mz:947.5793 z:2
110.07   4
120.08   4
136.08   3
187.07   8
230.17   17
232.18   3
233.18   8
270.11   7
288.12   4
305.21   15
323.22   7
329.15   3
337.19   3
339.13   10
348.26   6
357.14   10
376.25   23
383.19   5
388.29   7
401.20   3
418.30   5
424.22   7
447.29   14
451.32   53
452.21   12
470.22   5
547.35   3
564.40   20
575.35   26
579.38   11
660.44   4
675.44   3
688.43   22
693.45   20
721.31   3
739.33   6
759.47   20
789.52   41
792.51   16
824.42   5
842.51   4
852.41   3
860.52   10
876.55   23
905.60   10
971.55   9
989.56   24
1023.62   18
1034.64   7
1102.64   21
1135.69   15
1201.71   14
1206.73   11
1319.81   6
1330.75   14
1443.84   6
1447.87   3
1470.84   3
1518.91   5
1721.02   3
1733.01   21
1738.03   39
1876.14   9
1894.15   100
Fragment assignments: y(1) = 451.32 | y(2) = 564.40 | y(3) = 693.45 | y(4) = 792.51 | y(5) = 905.60 | y(6) = 1034.64 | y(7) = 1135.69 | y(8) = 1206.73 | y(9) = 1319.81 | y(10) = 1447.87 | y(11) = 1518.91 | b(1) = 376.25 | b(2) = 447.29 | b(3) = 575.35 | b(4) = 688.43 | b(5) = 759.47 | b(6) = 860.52 | b(7) = 989.56 | b(8) = 1102.64 | b(9) = 1201.71 | b(10) = 1330.75 | b(11) = 1443.84 | y(3)-H2O = 675.44 | b(6)-H2O = 842.51 | b(7)-H2O = 971.55 | a(1) = 348.26 | a(3) = 547.35 | a(4) = 660.44 | p = 1894.15 | intact tag = 305.21
Peptide matches:
  [+304.2071]-AAQLATEIVELK[+304.2071] [high]
Modified residues: a TMTpro tag on the N-terminus and a TMTpro tag on K12 | Share of listed intensity explained: 61% | Backbone bonds with an ion: 11 of 11 | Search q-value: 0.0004

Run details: The sample was sourced from Python bivittatus. Digestion of the proteins employed trypsin. MS used: Q Exactive HF-X. The software merged each recognised isotope cluster into one peak at charge 1.